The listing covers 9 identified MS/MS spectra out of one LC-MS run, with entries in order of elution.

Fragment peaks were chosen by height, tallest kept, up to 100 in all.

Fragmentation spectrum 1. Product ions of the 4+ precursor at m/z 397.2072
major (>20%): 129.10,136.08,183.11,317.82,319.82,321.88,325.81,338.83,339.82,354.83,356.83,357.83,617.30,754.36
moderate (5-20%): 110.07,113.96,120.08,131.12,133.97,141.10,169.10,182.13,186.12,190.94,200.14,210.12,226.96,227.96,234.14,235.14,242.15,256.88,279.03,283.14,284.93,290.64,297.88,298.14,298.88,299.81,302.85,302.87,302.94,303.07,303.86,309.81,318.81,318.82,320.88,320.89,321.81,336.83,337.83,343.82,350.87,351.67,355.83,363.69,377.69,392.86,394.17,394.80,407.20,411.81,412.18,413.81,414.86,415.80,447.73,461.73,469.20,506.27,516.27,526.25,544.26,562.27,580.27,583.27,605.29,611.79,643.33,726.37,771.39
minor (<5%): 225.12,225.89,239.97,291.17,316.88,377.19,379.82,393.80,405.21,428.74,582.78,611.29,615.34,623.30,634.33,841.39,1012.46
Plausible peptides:
- IQVYSRHPAENGKS, probable
Elemental formula: C68H108N22O22; Error: -0.7 ppm; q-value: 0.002
Peak assignments: [(110.07, "immonium H"), (136.08, "immonium Y"), (225.12, "b2-NH3"), (234.14, "y2"), (242.15, "b2"), (291.17, "y3"), (351.67, "y7(2+)"), (405.21, "y4"), (605.29, "y6"), (623.30, "y11(2+)")]

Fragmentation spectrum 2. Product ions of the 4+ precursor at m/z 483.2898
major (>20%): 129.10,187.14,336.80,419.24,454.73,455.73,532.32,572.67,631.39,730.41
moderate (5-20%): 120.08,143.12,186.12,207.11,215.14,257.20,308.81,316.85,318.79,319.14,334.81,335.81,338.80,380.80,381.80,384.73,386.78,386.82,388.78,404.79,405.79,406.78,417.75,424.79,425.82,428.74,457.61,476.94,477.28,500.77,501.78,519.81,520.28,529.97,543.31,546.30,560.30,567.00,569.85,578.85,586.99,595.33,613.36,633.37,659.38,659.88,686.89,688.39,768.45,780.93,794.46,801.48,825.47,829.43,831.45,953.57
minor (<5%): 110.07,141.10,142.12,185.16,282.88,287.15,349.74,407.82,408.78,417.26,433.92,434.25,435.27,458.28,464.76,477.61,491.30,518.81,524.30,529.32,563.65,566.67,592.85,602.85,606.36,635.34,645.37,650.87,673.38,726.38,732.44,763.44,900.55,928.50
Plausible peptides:
- TIKKSFSGKKGHVLFRP, confident
Elemental formula: C90H148N26O21; Error: -0.6 ppm; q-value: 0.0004
Peak assignments: [(110.07, "immonium H"), (120.08, "immonium F"), (187.14, "a2"), (215.14, "b2"), (384.73, "y6(2+)"), (417.26, "int LFR"), (419.24, "y3"), (433.92, "b12(3+)"), (434.25, "b12(3+) iso1"), (477.28, "y8(2+)"), (491.30, "int KKSF"), (529.97, "y14(3+)"), (532.32, "y4"), (569.85, "y10(2+)"), (572.67, "y15(3+)"), (613.36, "y11(2+)"), (631.39, "y5"), (686.89, "y12(2+)"), (730.41, "y13(2+)"), (768.45, "y6"), (794.46, "y14(2+)"), (825.47, "y7"), (953.57, "y8")]

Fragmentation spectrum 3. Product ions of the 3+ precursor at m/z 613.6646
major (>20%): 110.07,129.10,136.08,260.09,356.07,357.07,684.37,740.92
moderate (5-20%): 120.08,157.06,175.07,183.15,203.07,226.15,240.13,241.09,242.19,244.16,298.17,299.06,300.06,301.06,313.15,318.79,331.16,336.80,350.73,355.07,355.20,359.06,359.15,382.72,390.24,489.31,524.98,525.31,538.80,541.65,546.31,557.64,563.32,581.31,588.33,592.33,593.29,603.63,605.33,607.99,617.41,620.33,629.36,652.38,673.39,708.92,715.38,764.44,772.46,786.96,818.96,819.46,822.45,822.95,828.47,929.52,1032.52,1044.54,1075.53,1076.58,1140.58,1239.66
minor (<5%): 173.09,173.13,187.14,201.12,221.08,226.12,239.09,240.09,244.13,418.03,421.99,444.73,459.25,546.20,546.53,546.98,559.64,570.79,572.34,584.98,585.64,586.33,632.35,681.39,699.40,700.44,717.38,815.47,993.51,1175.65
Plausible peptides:
- SDGVIKVFNDM[+15.9949]KVRKS, confident
Elemental formula: C79H135N23O25S; Error: -0.0 ppm; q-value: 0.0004
Peak assignments: [(120.08, "immonium F"), (175.07, "a2"), (203.07, "b2"), (260.09, "b3"), (331.16, "a4"), (350.73, "y6-CH4SO(2+)"), (359.15, "b4"), (382.72, "y6(2+)"), (390.24, "y3"), (489.31, "y4"), (538.80, "y9-CH4SO(2+)"), (546.31, "y14(3+)"), (570.79, "y9(2+)"), (588.33, "y10-CH4SO(2+)"), (592.33, "precursor-CH4SO(3+)"), (607.99, "precursor-NH3(3+)"), (617.41, "y5"), (620.33, "y10(2+)"), (652.38, "y11-CH4SO(2+)"), (681.39, "b7-H2O"), (684.37, "y11(2+)"), (699.40, "b7"), (700.44, "y6-CH4SO"), (708.92, "y12-CH4SO(2+)"), (740.92, "y12(2+)"), (764.44, "y6"), (786.96, "y14-CH4SO(2+)"), (815.47, "y7-CH4SO"), (818.96, "y14(2+)"), (819.46, "y14(2+) iso1"), (828.47, "b8-H2O"), (929.52, "y8-CH4SO"), (993.51, "y8"), (1075.53, "b10"), (1076.58, "y9-CH4SO"), (1140.58, "y9"), (1175.65, "y10-CH4SO"), (1239.66, "y10")]

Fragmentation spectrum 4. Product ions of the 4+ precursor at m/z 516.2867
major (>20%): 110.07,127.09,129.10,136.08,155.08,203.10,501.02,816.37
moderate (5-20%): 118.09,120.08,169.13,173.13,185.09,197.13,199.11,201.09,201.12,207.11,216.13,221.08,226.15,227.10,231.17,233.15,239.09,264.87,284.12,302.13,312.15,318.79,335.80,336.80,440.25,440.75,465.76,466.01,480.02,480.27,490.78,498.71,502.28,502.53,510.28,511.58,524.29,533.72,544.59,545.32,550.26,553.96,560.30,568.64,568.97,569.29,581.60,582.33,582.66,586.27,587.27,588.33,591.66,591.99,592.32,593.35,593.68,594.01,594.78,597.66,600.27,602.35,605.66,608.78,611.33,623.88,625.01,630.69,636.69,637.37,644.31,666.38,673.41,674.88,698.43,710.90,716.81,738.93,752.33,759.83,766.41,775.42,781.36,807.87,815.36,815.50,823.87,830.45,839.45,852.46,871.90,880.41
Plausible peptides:
- GPESSKKYAEAVTRAKQIV, confident
Elemental formula: C90H152N26O29; Error: -2.0 ppm; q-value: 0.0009
Peak assignments: [(118.09, "y1"), (127.09, "a2"), (136.08, "immonium Y"), (155.08, "b2"), (231.17, "y2"), (284.12, "b3"), (568.64, "b16(3+)"), (568.97, "b16(3+) iso1"), (586.27, "b6"), (593.35, "y11(2+)"), (593.68, "y16(3+)"), (594.01, "y16(3+) iso1"), (611.33, "b17(3+)"), (636.69, "y17(3+)"), (674.88, "y12(2+)"), (738.93, "y13(2+)"), (815.50, "y7"), (852.46, "b16(2+)")]

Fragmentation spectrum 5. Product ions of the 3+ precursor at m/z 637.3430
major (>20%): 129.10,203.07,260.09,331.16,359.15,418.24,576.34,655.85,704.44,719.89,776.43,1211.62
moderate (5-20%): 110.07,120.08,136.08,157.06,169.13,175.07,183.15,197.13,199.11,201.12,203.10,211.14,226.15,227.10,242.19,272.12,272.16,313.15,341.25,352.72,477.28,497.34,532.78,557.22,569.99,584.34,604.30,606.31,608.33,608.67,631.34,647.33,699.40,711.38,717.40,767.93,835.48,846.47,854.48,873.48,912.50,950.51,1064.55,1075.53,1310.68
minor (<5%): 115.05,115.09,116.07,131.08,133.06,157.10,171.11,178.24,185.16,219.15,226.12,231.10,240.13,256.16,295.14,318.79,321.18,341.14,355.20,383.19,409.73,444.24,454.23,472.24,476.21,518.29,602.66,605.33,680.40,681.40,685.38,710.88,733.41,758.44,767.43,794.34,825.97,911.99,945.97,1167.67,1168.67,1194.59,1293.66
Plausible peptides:
- SDGVIKVFNDMKVRKSS, confident
Elemental formula: C82H140N24O26S; Error: -1.0 ppm; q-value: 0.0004
Peak assignments: [(120.08, "immonium F"), (129.10, "int GV-CO"), (157.10, "int GV"), (175.07, "a2"), (203.07, "b2"), (242.19, "int IK"), (260.09, "b3"), (272.12, "int DGV"), (321.18, "y3"), (331.16, "a4"), (341.14, "b4-H2O"), (341.25, "int VIK"), (352.72, "y6(2+)"), (359.15, "b4"), (409.73, "y7-NH3(2+)"), (418.24, "y7(2+)"), (444.24, "a5"), (454.23, "b5-H2O"), (472.24, "b5"), (476.21, "int VFND"), (477.28, "y4"), (532.78, "y9(2+)"), (569.99, "y15(3+)"), (576.34, "y5"), (606.31, "y10(2+)"), (608.33, "y16(3+)"), (608.67, "y16(3+) iso1"), (631.34, "precursor-H2O(3+)"), (647.33, "y11-NH3(2+)"), (655.85, "y11(2+)"), (681.40, "b7-H2O"), (699.40, "b7"), (704.44, "y6"), (710.88, "y12-H2O(2+)"), (711.38, "y12-NH3(2+)"), (719.89, "y12(2+)"), (767.43, "y13-H2O(2+)"), (767.93, "y13-NH3(2+)"), (776.43, "y13(2+)"), (825.97, "y14(2+)"), (835.48, "y7"), (846.47, "b8"), (854.48, "y15(2+)"), (911.99, "y16(2+)"), (912.50, "y16(2+) iso1"), (950.51, "y8"), (1064.55, "y9"), (1075.53, "b10"), (1194.59, "y10-NH3"), (1211.62, "y10"), (1293.66, "y11-NH3"), (1310.68, "y11")]

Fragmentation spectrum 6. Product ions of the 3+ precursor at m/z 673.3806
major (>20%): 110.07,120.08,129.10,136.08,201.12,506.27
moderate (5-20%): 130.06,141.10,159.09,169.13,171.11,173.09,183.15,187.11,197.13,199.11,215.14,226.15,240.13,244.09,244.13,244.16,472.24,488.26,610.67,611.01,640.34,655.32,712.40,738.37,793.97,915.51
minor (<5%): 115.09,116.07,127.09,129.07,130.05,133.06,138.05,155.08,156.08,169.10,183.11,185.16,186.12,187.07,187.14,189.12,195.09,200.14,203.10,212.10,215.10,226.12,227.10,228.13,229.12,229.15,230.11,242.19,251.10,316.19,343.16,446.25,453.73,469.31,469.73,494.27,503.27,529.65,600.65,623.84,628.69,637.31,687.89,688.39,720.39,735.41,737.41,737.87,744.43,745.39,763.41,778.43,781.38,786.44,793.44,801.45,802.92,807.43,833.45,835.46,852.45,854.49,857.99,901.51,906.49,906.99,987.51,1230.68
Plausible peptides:
- DLKDKYKNIGAKLVQDVA, confident
Elemental formula: C90H152N24O28; Error: -0.4 ppm; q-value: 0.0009
Peak assignments: [(136.08, "immonium Y"), (171.11, "y2-H2O"), (189.12, "y2"), (201.12, "a2"), (229.12, "b2"), (343.16, "int VQD"), (446.25, "b7(2+)"), (469.31, "int KLVQ"), (472.24, "b4"), (494.27, "b8-H2O(2+)"), (503.27, "b8(2+)"), (623.84, "b11(2+)"), (687.89, "b12(2+)"), (688.39, "b12(2+) iso1"), (735.41, "b13-H2O(2+)"), (744.43, "b13(2+)"), (745.39, "b6-H2O"), (763.41, "b6"), (793.97, "b14(2+)"), (857.99, "b15(2+)"), (906.49, "b16-H2O(2+)"), (906.99, "b16-NH3(2+)"), (915.51, "b16(2+)"), (987.51, "b8-H2O")]

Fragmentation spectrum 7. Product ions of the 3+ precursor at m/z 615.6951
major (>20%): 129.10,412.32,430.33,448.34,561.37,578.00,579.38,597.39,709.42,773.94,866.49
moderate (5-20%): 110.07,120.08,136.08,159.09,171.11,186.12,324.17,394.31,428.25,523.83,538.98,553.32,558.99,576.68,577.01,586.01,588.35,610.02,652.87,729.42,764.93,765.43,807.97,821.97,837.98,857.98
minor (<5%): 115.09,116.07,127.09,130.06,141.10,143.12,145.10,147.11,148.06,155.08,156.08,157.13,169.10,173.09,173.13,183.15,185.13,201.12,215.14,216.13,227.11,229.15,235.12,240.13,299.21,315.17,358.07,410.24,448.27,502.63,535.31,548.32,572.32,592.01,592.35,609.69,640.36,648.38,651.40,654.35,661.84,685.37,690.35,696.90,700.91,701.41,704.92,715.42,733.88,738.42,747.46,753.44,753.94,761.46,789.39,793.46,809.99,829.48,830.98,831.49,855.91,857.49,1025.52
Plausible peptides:
- IGKELEELRARLLPHA, confident
Elemental formula: C82H141N25O23; Error: +0.1 ppm; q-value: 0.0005
Peak assignments: [(110.07, "immonium H"), (141.10, "b3-H2O(2+)"), (143.12, "a2"), (171.11, "b2"), (227.11, "y2"), (299.21, "b3"), (315.17, "int GKE"), (324.17, "y3"), (410.24, "b4-H2O"), (428.25, "b4"), (523.83, "y9(2+)"), (558.99, "y14(3+)"), (578.00, "y15(3+)"), (588.35, "y10(2+)"), (609.69, "precursor-H2O(3+)"), (610.02, "precursor-NH3(3+)"), (648.38, "b11(2+)"), (652.87, "y11(2+)"), (700.91, "y12-NH3(2+)"), (701.41, "y12-NH3(2+) iso1"), (704.92, "b12(2+)"), (709.42, "y12(2+)"), (761.46, "b13(2+)"), (764.93, "y13-H2O(2+)"), (765.43, "y13-NH3(2+)"), (773.94, "y13(2+)"), (809.99, "b14(2+)"), (829.48, "y14-NH3(2+)"), (837.98, "y14(2+)"), (857.49, "y15-H2O(2+)"), (857.98, "y15-NH3(2+)"), (866.49, "y15(2+)")]

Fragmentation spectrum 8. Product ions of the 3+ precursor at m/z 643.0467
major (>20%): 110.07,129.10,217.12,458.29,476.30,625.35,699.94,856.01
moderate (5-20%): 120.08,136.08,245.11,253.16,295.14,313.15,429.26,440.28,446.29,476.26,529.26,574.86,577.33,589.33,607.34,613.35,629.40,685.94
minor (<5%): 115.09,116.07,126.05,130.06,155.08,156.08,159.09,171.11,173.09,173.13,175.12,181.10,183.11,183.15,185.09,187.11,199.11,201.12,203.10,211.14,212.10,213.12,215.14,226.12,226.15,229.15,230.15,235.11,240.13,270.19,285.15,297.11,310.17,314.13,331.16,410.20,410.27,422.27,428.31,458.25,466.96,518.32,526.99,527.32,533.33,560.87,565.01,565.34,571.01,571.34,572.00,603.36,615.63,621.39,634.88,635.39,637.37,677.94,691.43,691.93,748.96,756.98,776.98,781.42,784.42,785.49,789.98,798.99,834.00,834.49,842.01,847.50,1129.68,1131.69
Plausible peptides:
- LRPALRALGSLHLPTNPT, probable
Elemental formula: C86H147N27O23; Error: +1.0 ppm; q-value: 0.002
Peak assignments: [(110.07, "immonium H"), (175.12, "b3-H2O(2+)"), (199.11, "y2-H2O"), (217.12, "y2"), (253.16, "b2-NH3"), (270.19, "b2"), (313.15, "y3-H2O"), (314.13, "y3-NH3"), (331.16, "y3"), (410.20, "int PTNP"), (518.32, "b10(2+)"), (529.26, "y5"), (574.86, "b11(2+)"), (634.88, "b12-NH3(2+)"), (637.37, "precursor-NH3(3+)"), (691.43, "b13-NH3(2+)"), (691.93, "b13-NH3(2+) iso1"), (699.94, "b13(2+)"), (789.98, "b15-H2O(2+)"), (798.99, "b15(2+)"), (847.50, "b16-NH3(2+)"), (856.01, "b16(2+)"), (1131.69, "b11-NH3")]

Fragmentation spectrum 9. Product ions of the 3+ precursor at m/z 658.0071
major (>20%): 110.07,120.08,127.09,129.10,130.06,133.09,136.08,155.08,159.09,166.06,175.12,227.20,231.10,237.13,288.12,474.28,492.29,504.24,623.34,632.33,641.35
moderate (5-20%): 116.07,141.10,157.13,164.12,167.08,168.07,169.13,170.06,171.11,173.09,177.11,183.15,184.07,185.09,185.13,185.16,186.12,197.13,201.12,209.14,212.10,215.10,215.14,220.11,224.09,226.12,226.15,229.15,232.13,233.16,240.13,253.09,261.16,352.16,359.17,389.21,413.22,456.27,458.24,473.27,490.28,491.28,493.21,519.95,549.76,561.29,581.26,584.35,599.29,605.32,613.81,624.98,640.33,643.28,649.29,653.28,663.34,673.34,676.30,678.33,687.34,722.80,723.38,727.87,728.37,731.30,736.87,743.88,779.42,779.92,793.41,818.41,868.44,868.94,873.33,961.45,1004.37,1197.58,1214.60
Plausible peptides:
- VHDIRWNFEKFLVGPD, confident
Elemental formula: C93H134N24O24; Error: -0.4 ppm; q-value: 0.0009
Peak assignments: [(110.07, "immonium H"), (120.08, "immonium F"), (159.09, "immonium W"), (209.14, "a2"), (231.10, "y2"), (237.13, "b2"), (288.12, "y3"), (352.16, "b3"), (599.29, "b9(2+)"), (624.98, "y15(3+)"), (663.34, "b10(2+)"), (727.87, "b11-H2O(2+)"), (728.37, "b11-H2O(2+) iso1"), (736.87, "b11(2+)"), (793.41, "b12(2+)"), (868.44, "y14(2+)"), (868.94, "y14(2+) iso1"), (1197.58, "b9")]

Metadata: This sample is of Homo sapiens origin. HLA class I (W6/32) and class II (Tü39, L243) peptide complexes immunoaffinity purified from tissue; peptides analysed by reversed-phase nanoLC-MS/MS on LTQ Orbitrap, five technical replicates per sample; Proteome Discoverer search, unspecific cleavage, 5% FDR. Sample details: material: tumor tissue; clinical group: clear cell renal cell carcinoma; extract: HLA class II peptides (Tü39 and L243 immunoprecipitation). Undigested sample; no protease applied. The peptide ions were fragmented by HCD; the mass spectrometer was LTQ Orbitrap.